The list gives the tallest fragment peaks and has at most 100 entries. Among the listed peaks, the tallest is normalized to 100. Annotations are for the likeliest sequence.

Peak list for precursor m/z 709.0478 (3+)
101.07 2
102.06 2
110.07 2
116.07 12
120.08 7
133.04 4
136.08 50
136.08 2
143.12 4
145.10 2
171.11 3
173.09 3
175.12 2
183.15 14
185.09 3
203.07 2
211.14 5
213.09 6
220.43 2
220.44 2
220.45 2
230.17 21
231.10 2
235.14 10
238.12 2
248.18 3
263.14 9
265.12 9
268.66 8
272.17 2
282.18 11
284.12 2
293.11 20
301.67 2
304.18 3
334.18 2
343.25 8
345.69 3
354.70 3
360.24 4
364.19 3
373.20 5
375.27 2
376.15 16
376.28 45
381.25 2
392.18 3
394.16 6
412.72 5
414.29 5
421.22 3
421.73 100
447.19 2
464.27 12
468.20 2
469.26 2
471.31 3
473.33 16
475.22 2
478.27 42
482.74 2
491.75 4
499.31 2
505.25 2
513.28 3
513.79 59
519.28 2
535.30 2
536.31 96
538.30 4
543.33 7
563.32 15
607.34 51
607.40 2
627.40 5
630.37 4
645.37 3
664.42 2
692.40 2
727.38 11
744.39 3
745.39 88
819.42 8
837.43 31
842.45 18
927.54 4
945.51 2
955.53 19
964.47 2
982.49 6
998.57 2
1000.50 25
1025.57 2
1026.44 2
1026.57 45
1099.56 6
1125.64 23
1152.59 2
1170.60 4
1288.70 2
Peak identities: 102.06 Imm-E, 133.04 Imm-C(cam), 136.08 Imm-Y, 143.12 int AV-CO, 145.10 int TA-CO, 171.11 int AV, 173.09 int TA, 183.15 int PI-CO, 185.09 int DP-CO, 203.07 int SD, 211.14 int PI, 213.09 int DP, 230.17 cleaved tag, 231.10 int ET, 235.14 int VY-CO, 263.14 int VY, 265.12 int YE-CO, 268.66 y2++, 282.18 int PIA, 293.11 int YE, 304.18 y3++, 334.18 int AVY, 343.25 b1, 345.69 y4-H2O++, 354.70 y4++, 376.15 int YET-H2O, 376.28 y1, 381.25 int PIAV, 392.18 int VYE, 394.16 int YET, 414.29 b2, 491.75 y6-H2O++, 519.28 y2-NH3, 536.31 y2, 543.33 b3, 607.34 y3, 630.37 b4, 727.38 b5-H2O, 745.39 b5, 819.42 y5-H2O, 837.43 y5, 842.45 b6, 927.54 a7, 955.53 b7, 982.49 y6-H2O, 998.57 a8, 1000.50 y6, 1026.57 b8, 1099.56 y7, 1125.64 b9, 1152.59 y8-H2O, 1170.60 y8, 1288.70 b10
Proposed sequence: [TMT6plex]-IAESDPIAVYETAC[Carbamidomethyl]K[TMT6plex] (confidence 99%)
Modifications: a TMT 6/10/11-plex tag on the N-terminus, carbamidomethylation on C14 and a TMT 6/10/11-plex tag on K15
Monoisotopic mass: 2124.1179 Da
Share of listed intensity explained: 68%
Cleavages seen: 14 of 14
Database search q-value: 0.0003
Observed mass: 2124.122 Da
Order not fixed by the main ion series: none

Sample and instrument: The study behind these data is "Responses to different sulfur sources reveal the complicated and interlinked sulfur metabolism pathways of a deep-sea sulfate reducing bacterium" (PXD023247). In terms of species, the sample is from Oceanidesulfovibrio marinus. Experimental condition: run type: fraction series; strain: CS1; material: cells. The peptides result from digestion with trypsin. Measured on Q Exactive Plus (HCD).